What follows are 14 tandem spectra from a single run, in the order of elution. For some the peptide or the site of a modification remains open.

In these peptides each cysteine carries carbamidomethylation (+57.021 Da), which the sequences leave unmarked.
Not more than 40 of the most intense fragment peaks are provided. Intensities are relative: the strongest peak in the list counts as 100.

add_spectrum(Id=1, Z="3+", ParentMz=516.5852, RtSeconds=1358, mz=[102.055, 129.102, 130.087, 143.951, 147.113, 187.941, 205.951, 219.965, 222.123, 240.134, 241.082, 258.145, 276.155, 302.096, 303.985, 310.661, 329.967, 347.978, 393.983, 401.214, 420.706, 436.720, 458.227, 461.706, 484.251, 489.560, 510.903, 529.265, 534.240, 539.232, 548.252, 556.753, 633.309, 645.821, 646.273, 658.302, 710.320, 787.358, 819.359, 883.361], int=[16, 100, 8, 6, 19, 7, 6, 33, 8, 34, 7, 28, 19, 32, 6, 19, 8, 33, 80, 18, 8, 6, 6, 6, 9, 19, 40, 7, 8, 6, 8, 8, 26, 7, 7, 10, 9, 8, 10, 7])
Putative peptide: KEEAAEEKVEEEK, probability 0.99
Theoretical neutral mass: 1546.7362 Da
Measured neutral mass: 1546.734 Da
Order not shown by the fragments: E3-A4
Annotation:
m/z 147.113: y1 +K
m/z 276.155: y2 +E
m/z 534.240: y4 +EE
m/z 633.309: y5 +V
m/z 710.320: y12(2+)
m/z 258.145: b2 +KE
m/z 458.227: b4 +EA
m/z 529.265: b5 +A
m/z 658.302: b6 +E
m/z 787.358: b7 +E
m/z 129.102: y1-18
m/z 130.087: y1-17
m/z 436.720: y7-18(2+)
m/z 240.134: b2-18
m/z 510.903: precursor-17(3+)
m/z 102.055: immonium E

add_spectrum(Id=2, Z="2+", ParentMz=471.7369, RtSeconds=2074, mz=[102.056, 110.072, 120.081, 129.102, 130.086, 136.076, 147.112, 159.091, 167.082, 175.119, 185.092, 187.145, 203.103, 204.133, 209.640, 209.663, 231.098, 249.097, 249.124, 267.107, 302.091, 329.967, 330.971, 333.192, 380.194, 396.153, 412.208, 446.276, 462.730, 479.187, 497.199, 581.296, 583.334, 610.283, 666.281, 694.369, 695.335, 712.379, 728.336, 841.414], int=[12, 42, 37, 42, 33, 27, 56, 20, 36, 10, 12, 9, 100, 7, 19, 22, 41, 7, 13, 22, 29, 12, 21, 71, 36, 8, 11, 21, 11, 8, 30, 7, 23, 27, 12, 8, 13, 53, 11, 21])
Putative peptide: TEEHIWK, probability 0.99
Theoretical neutral mass: 941.4607 Da
Measured neutral mass: 941.459 Da
Order not shown by the fragments: none
Annotation:
m/z 147.112: y1 +K
m/z 333.192: y2 +W
m/z 446.276: y3 +I
m/z 583.334: y4 +H
m/z 712.379: y5 +E
m/z 841.414: y6 +E
m/z 231.098: b2 +TE
m/z 497.199: b4 +EH
m/z 610.283: b5 +I
m/z 129.102: y1-18
m/z 130.086: y1-17
m/z 694.369: y5-18
m/z 412.208: y6-18(2+)
m/z 479.187: b4-18
m/z 203.103: a2
m/z 462.730: precursor-18(2+)
m/z 249.097: internal EH-18
m/z 267.107: internal EH
m/z 380.194: internal EHI
m/z 396.153: internal EEH
m/z 102.056: immonium E
m/z 110.072: immonium H
m/z 159.091: immonium W

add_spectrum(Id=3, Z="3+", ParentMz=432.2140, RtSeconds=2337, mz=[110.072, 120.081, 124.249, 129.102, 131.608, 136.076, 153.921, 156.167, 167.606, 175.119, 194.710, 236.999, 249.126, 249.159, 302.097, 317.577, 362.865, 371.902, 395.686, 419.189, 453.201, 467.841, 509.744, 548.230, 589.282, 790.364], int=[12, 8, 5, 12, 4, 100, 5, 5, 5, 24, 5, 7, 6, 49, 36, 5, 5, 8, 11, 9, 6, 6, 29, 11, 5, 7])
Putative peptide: YLLDNKEEDR, probability 0.99
Theoretical neutral mass: 1293.6201 Da
Measured neutral mass: 1293.620 Da
Order not shown by the fragments: Y1-L2, N5-K6, E8-D9
Annotation:
m/z 175.119: y1 +R
m/z 419.189: y3 +ED
m/z 548.230: y4 +E
m/z 790.364: y6 +NK
m/z 395.686: y6(2+)
m/z 453.201: y7(2+) +D
m/z 509.744: y8(2+) +L
m/z 249.159: a2
m/z 136.076: immonium Y

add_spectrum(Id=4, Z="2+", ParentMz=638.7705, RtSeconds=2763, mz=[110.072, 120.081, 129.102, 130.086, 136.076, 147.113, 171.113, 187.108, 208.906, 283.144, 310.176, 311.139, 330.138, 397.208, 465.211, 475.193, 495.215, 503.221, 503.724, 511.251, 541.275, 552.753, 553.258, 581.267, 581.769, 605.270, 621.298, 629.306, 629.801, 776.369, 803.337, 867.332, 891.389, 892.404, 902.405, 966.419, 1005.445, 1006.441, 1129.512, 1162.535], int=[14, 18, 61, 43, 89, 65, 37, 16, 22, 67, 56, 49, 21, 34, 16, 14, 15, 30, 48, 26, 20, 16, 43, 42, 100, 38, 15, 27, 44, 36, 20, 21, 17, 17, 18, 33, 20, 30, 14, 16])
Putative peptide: YFVDM(+15.99)PGEM(+15.99)R, probability 0.90
Theoretical neutral mass: 1275.5264 Da
Measured neutral mass: 1275.526 Da
Order not shown by the fragments: Y1-F2, D4-M5, P6-R10
Annotation:
m/z 605.270: y5
m/z 867.332: y7 +DM(+15.99)
m/z 966.419: y8 +V
m/z 311.139: b2 +YF
m/z 541.275: y5-64
m/z 803.337: y7-64
m/z 902.405: y8-64
m/z 475.193: y8-17(2+)
m/z 891.389: b8-64
m/z 283.144: a2
m/z 120.081: immonium F
m/z 136.076: immonium Y

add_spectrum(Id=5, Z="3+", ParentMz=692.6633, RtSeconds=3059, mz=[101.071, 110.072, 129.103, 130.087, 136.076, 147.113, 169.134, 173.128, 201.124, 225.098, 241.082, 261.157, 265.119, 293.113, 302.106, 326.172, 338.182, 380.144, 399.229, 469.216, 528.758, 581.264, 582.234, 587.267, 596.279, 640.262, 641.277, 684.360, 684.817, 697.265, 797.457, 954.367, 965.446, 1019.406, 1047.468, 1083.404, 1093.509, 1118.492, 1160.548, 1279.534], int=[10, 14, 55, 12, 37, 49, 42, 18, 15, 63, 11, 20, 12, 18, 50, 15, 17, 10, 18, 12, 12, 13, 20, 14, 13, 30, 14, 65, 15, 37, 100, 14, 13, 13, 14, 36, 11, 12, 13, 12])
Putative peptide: KVQEAQLPVEEQDEM(+15.99)MR, probability 0.45; else KVQEAQLPVEEQDEMM(+15.99)R, probability 0.40
Measured neutral mass: 2074.968 Da
Annotation under the best match:
m/z 582.234: y4
m/z 697.265: y5 +D
m/z 954.367: y7 +EQ
m/z 1083.404: y8 +E
m/z 1279.534: y10 +PV
m/z 640.262: y10(2+)
m/z 684.360: b6
m/z 797.457: b7 +L
m/z 399.229: b7(2+)
m/z 1019.406: y8-64
m/z 965.446: y16-18(2+)
m/z 326.172: internal PVE
m/z 101.071: immonium Q

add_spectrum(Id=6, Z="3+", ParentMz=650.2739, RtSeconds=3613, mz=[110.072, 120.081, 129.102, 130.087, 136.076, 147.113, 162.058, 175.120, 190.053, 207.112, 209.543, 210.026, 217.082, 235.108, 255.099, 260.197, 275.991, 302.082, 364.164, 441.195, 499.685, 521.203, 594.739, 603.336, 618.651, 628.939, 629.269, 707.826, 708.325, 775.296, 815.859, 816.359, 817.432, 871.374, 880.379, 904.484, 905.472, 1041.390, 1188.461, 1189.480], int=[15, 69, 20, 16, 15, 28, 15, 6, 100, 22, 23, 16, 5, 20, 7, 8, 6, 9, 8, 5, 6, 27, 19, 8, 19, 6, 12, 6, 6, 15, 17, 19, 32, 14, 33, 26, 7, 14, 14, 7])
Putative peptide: (+42.01)-M(+15.99)ESELIFHEGGCHCGK, probability 0.99
Theoretical neutral mass: 1947.7914 Da
Measured neutral mass: 1947.800 Da
Order not shown by the fragments: S3-E4, H8-E9, G10-H13, C14-G15
Annotation:
m/z 147.113: y1 +K
m/z 364.164: y3 +CG
m/z 775.296: y7
m/z 1041.390: y9 +HE
m/z 521.203: y9(2+)
m/z 1188.461: y10 +F
m/z 594.739: y10(2+)
m/z 707.826: y12(2+) +LI
m/z 815.859: y14(2+) +SE
m/z 880.379: y15(2+) +E
m/z 190.053: b1 +(+42.01)-M(+15.99)
m/z 129.102: y1-18
m/z 130.087: y1-17
m/z 871.374: y15-18(2+)
m/z 255.099: b2-64
m/z 162.058: a1
m/z 628.939: precursor-64(3+)
m/z 217.082: internal ES
m/z 110.072: immonium H
m/z 120.081: immonium F
m/z 629.269: precursor-64(3+) iso1
m/z 708.325: y12(2+) iso1
m/z 816.359: y14(2+) iso1

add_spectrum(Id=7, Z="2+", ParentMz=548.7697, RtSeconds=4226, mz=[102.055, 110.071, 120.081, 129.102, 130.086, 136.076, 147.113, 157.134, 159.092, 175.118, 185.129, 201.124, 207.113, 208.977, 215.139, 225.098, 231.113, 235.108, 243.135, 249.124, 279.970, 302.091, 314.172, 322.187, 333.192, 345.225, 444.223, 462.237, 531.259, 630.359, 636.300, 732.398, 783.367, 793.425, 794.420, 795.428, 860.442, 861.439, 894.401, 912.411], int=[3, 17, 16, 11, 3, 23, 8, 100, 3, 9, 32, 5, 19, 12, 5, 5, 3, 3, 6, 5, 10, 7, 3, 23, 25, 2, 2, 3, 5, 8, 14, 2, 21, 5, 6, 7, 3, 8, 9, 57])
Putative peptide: AIEFSSEWK, probability 0.99
Theoretical neutral mass: 1095.5237 Da
Measured neutral mass: 1095.525 Da
Order not shown by the fragments: A1-I2
Annotation:
m/z 147.113: y1 +K
m/z 333.192: y2 +W
m/z 462.237: y3 +E
m/z 636.300: y5 +SS
m/z 783.367: y6 +F
m/z 912.411: y7 +E
m/z 185.129: b2 +AI
m/z 314.172: b3 +E
m/z 129.102: y1-18
m/z 130.086: y1-17
m/z 444.223: y3-18
m/z 531.259: y4-18
m/z 894.401: y7-18
m/z 157.134: a2
m/z 207.113: internal FS-28
m/z 215.139: internal IE-28
m/z 235.108: internal FS
m/z 243.135: internal IE
m/z 102.055: immonium E
m/z 120.081: immonium F
m/z 159.092: immonium W

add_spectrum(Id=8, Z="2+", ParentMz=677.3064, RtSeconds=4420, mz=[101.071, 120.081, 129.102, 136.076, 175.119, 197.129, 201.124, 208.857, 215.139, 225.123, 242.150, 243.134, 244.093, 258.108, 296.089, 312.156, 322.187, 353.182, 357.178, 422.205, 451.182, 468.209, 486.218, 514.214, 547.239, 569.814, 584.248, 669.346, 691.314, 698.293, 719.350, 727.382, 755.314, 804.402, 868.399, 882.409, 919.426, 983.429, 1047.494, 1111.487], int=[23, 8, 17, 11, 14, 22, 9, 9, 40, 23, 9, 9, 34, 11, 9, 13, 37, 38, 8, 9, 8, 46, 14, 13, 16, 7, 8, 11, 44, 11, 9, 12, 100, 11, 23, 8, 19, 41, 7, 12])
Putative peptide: ELQDIGNM(+15.99)DFR, probability 0.99
Theoretical neutral mass: 1352.6031 Da
Measured neutral mass: 1352.598 Da
Order not shown by the fragments: E1-L2, M8-D9
Annotation:
m/z 175.119: y1 +R
m/z 322.187: y2 +F
m/z 584.248: y4 +M(+15.99)D
m/z 698.293: y5 +N
m/z 755.314: y6 +G
m/z 868.399: y7 +I
m/z 983.429: y8 +D
m/z 1111.487: y9 +Q
m/z 243.134: b2 +EL
m/z 486.218: b4 +QD
m/z 691.314: y6-64
m/z 804.402: y7-64
m/z 919.426: y8-64
m/z 547.239: y9-18(2+)
m/z 225.123: b2-18
m/z 353.182: b3-18
m/z 468.209: b4-18
m/z 215.139: a2
m/z 242.150: internal LQ
m/z 244.093: internal QD
m/z 357.178: internal LQD
m/z 101.071: immonium Q
m/z 120.081: immonium F

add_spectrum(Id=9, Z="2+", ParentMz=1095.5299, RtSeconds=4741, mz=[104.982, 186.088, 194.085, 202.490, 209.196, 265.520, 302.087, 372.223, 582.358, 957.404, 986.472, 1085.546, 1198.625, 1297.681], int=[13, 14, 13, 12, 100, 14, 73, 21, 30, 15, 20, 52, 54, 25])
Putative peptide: NAAEGTYDAVIVDSSDPIGPAK, probability 0.90
Theoretical neutral mass: 2189.0488 Da
Measured neutral mass: 2189.045 Da
Order not shown by the fragments: N1-A2, A3-A9, D13-D16, P17-I18, G19-K22
Annotation:
m/z 372.223: y4
m/z 582.358: y6 +PI
m/z 986.472: y10
m/z 1085.546: y11 +V
m/z 1198.625: y12 +I
m/z 1297.681: y13 +V
m/z 186.088: b2 +NA

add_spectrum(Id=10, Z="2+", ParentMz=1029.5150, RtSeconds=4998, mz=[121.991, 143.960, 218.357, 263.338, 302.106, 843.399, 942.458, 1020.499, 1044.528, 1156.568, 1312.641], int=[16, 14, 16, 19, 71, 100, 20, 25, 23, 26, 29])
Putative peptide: VIM(+15.99)ASEVGVVDVPPEDVMR, probability 0.60
Measured neutral mass: 2057.015 Da
Annotation:
m/z 843.399: y7
m/z 942.458: y8 +V
m/z 1156.568: y10 +VD
m/z 1312.641: y12 +GV
m/z 1020.499: precursor-18(2+)

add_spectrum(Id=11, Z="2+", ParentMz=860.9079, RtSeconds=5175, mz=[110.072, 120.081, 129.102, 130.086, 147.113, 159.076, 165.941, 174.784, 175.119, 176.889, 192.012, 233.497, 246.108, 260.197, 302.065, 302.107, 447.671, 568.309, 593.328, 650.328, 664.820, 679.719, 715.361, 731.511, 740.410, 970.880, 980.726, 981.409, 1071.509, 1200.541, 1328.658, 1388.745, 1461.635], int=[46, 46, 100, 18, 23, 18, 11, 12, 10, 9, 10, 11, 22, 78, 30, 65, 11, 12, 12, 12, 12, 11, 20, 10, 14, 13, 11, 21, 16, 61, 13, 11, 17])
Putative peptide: SASFKEESDFFADLK, probability 0.99
Theoretical neutral mass: 1719.7992 Da
Measured neutral mass: 1719.801 Da
Order not shown by the fragments: S1-A2, E7-D9, F11-D13
Annotation:
m/z 147.113: y1 +K
m/z 260.197: y2 +L
m/z 593.328: y5 +FAD
m/z 740.410: y6 +F
m/z 1071.509: y9 +ESD
m/z 1200.541: y10 +E
m/z 664.820: y11(2+) +K
m/z 159.076: b2 +SA
m/z 246.108: b3 +S
m/z 981.409: b9
m/z 1461.635: b13
m/z 129.102: y1-18
m/z 130.086: y1-17
m/z 120.081: immonium F

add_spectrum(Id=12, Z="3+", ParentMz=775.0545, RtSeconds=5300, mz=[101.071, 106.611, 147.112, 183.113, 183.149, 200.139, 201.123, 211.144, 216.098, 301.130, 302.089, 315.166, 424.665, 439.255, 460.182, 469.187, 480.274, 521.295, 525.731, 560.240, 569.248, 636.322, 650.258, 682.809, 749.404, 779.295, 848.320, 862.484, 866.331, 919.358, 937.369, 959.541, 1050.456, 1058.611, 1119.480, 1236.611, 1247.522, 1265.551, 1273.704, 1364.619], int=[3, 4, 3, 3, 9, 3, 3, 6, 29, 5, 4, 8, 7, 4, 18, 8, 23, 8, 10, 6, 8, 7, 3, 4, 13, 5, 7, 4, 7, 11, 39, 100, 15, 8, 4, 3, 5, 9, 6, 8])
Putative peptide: HYFSDESAISQVPILDSSSIK, probability 0.99
Theoretical neutral mass: 2322.1380 Da
Measured neutral mass: 2322.142 Da
Order not shown by the fragments: H1-Y2, F3-D5, S17-I20
Annotation:
m/z 147.112: y1 +K
m/z 521.295: y5
m/z 636.322: y6 +D
m/z 749.404: y7 +L
m/z 862.484: y8 +I
m/z 959.541: y9 +P
m/z 480.274: y9(2+)
m/z 1058.611: y10 +V
m/z 1273.704: y12 +SQ
m/z 301.130: b2 +HY
m/z 650.258: b5 +FSD
m/z 779.295: b6 +E
m/z 866.331: b7 +S
m/z 937.369: b8 +A
m/z 469.187: b8(2+)
m/z 1050.456: b9 +I
m/z 525.731: b9(2+)
m/z 569.248: b10(2+) +S
m/z 1265.551: b11 +Q
m/z 1364.619: b12 +V
m/z 682.809: b12(2+)
m/z 848.320: b7-18
m/z 424.665: b7-18(2+)
m/z 919.358: b8-18
m/z 460.182: b8-18(2+)
m/z 1119.480: b10-18
m/z 560.240: b10-18(2+)
m/z 1247.522: b11-18
m/z 183.113: internal IS-18
m/z 183.149: internal PI-28
m/z 201.123: internal IS
m/z 211.144: internal PI
m/z 216.098: internal SQ
m/z 315.166: internal SQV
m/z 439.255: internal PILD
m/z 101.071: immonium Q

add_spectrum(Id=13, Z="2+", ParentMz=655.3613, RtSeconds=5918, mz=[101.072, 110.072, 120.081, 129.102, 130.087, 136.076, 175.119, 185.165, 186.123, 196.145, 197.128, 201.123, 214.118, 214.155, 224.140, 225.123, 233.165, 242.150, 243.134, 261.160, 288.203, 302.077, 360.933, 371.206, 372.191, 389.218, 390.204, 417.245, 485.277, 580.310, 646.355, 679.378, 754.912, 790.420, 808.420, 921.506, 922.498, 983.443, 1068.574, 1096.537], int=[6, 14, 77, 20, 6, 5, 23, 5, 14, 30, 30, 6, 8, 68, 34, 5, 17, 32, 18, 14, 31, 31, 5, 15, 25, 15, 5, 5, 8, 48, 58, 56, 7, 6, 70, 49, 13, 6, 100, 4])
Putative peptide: QLFLEVYELR, probability 0.99
Theoretical neutral mass: 1308.7078 Da
Measured neutral mass: 1308.708 Da
Order not shown by the fragments: Q1-L2
Annotation:
m/z 175.119: y1 +R
m/z 288.203: y2 +L
m/z 417.245: y3 +E
m/z 580.310: y4 +Y
m/z 679.378: y5 +V
m/z 808.420: y6 +E
m/z 921.506: y7 +L
m/z 1068.574: y8 +F
m/z 242.150: b2 +QL
m/z 389.218: b3 +F
m/z 224.140: b2-18
m/z 225.123: b2-17
m/z 371.206: b3-18
m/z 372.191: b3-17
m/z 485.277: b4-17
m/z 101.072: a1
m/z 214.155: a2
m/z 646.355: precursor-18(2+)
m/z 233.165: internal LF-28
m/z 243.134: internal LE
m/z 261.160: internal LF
m/z 390.204: internal FLE
m/z 120.081: immonium F
m/z 136.076: immonium Y

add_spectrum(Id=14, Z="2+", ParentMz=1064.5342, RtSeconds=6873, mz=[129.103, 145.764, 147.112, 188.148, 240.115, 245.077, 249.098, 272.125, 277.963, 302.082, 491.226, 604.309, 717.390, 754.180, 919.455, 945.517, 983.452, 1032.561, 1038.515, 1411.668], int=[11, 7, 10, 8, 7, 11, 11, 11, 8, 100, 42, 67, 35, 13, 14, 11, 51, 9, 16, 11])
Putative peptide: (-17.03)-QHLELLLDSIPTM(+15.99)FQESK, probability 0.90
Theoretical neutral mass: 2127.0558 Da
Measured neutral mass: 2127.054 Da
Order not shown by the fragments: Q1-H2, L3-E4, L7-D8, S9-I10, P11-S17
Annotation:
m/z 147.112: y1 +K
m/z 983.452: y8
m/z 1411.668: y12
m/z 249.098: b2 +(-17.03)-QH
m/z 491.226: b4 +LE
m/z 604.309: b5 +L
m/z 717.390: b6 +L
m/z 945.517: b8 +LD
m/z 129.103: y1-18
m/z 919.455: y8-64

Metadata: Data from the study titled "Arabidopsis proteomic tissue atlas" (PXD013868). The sample material stems from Arabidopsis thaliana. Recorded for this sample: strain: Columbia-0; genotype: wild type. The peptides result from digestion with trypsin. MS2 spectra: HCD, acquired on Q Exactive HF.